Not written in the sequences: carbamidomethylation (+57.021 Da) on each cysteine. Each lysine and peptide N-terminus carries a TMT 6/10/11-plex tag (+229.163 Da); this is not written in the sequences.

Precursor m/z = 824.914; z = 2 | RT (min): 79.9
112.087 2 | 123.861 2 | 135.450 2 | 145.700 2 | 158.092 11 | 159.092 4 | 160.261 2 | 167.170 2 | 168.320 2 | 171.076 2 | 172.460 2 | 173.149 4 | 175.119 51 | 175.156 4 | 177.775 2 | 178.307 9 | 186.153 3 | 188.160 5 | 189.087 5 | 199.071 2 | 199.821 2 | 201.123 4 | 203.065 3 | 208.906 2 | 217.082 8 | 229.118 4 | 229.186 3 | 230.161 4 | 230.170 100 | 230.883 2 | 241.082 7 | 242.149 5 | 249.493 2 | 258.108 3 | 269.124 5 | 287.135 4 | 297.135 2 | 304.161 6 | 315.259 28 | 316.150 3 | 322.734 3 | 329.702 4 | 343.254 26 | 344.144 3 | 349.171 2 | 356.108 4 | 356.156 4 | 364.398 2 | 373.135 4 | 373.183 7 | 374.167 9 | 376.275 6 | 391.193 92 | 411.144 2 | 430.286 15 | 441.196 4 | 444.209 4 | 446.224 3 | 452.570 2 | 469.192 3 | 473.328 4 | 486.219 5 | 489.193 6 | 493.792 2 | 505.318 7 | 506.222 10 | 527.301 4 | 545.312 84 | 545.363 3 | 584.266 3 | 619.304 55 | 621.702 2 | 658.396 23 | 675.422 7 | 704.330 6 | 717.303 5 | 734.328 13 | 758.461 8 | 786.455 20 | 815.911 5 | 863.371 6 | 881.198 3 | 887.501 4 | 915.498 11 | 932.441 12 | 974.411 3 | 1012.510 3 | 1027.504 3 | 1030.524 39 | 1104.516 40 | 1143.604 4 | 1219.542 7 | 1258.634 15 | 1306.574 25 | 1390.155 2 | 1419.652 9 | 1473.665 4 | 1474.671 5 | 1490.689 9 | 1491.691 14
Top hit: ISDLQEDLDSER
Posterior probability: 99%
Modified residues: only the fixed ones; Molecular formula: C65[13C]4H114N17[15N]O28; Share of listed intensity explained: 79%; Bonds covered: 11 of 11; Protein match: Myosin-11 (Myh11, O08638); Location: 1120-1131; Measured neutral mass: 1647.813 Da; Termini: one end was not made by the enzyme
Fragment assignments: 112.087 -> imm. R-NH3 | 158.092 -> y1-NH3 | 175.119 -> y1 | 189.087 -> internal SE-CO | 199.071 -> internal SE-H2O | 201.123 -> internal DL-CO | 203.065 -> internal SD | 217.082 -> internal SE | 229.118 -> internal DL | 230.170 -> tag ion | 242.149 -> internal LQ | 258.108 -> internal QE | 287.135 -> y2-NH3 | 304.161 -> y2 | 315.259 -> a1 | 316.150 -> internal SDL | 343.254 -> b1 | 344.144 -> internal DLD | 373.135 -> internal QED | 373.183 -> y3-H2O | 374.167 -> y3-NH3 | 391.193 -> y3 | 430.286 -> b2 | 444.209 -> internal SDLQ | 486.219 -> internal DLQE | 489.193 -> y4-NH3 | 506.222 -> y4 | 527.301 -> b3-H2O | 545.312 -> b3 | 619.304 -> y5 | 658.396 -> b4 | 717.303 -> y6-NH3 | 734.328 -> y6 | 758.461 -> a5 | 786.455 -> b5 | 815.911 -> p-H2O++ | 863.371 -> y7 | 887.501 -> a6 | 915.498 -> b6 | 974.411 -> y8-NH3 | 1012.510 -> b7-H2O | 1030.524 -> b7 | 1104.516 -> y9 | 1143.604 -> b8 | 1219.542 -> y10 | 1258.634 -> b9 | 1306.574 -> y11

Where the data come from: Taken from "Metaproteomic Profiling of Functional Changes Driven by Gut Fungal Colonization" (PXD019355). The sample was obtained from Mus musculus. The peptides result from digestion with trypsin. Spectra were recorded on Orbitrap Fusion Lumos using HCD fragmentation.